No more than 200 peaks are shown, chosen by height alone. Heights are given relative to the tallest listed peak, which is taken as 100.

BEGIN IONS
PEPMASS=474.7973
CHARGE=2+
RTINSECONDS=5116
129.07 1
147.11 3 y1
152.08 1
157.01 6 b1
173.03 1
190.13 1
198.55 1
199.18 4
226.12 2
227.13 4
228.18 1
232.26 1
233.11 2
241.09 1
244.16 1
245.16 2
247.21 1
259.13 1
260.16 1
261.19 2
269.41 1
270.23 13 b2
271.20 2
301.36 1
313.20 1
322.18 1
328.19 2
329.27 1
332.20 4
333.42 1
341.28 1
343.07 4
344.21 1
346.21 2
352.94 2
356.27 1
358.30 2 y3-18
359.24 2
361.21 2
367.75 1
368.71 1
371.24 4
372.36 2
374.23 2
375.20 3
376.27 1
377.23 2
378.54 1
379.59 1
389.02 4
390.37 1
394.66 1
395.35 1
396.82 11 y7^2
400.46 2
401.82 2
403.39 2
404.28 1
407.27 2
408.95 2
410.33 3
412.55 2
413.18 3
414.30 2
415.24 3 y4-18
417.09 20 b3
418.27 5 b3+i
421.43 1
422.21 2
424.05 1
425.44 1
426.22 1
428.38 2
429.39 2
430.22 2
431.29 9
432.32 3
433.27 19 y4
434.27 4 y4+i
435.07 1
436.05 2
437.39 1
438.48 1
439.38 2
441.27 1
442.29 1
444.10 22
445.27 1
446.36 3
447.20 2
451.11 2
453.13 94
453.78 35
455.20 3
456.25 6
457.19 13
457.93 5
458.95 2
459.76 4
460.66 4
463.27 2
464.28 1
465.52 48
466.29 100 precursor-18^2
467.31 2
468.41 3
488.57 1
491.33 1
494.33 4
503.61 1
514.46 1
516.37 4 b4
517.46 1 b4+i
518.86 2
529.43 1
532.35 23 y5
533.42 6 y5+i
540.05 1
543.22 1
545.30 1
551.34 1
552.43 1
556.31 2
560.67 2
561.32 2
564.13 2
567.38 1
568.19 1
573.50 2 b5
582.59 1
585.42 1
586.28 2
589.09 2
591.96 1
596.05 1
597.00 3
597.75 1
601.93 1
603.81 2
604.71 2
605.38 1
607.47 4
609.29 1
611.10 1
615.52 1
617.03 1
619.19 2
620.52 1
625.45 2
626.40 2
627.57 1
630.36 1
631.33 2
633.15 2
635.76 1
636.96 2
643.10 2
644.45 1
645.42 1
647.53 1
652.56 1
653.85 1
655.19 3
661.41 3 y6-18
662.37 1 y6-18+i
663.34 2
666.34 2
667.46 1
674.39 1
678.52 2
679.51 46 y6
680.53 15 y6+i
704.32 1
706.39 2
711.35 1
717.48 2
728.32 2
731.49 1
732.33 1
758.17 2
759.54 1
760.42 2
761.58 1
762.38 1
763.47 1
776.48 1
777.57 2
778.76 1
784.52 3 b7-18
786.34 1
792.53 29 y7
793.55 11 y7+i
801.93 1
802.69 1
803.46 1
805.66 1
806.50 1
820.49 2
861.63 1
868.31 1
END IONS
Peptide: (carb)-ILFVGTKK - 0.85
Modified residues: carbamylation on the N-terminus | Chemical formula: C45H77N11O11 | Calculated mass: 947.5804 Da | Error: -0.4 ppm | Matched intensity: 40% | From protein: Small ribosomal subunit protein uS2 (rpsB, P21464) | Location: 67-74 | Stretches of unproven order: T6-K7

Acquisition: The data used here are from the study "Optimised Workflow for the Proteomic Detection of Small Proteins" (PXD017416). Sample origin: Bacillus subtilis subsp. subtilis str. 168. Sample details: strain: 168 trp+; material: cells; extract: Lys-C digest; method: LTQ Orbitrap Elite, CID. Fragment ions were generated by CID. Fragments were measured at unit resolution, so match them within 0.5 m/z.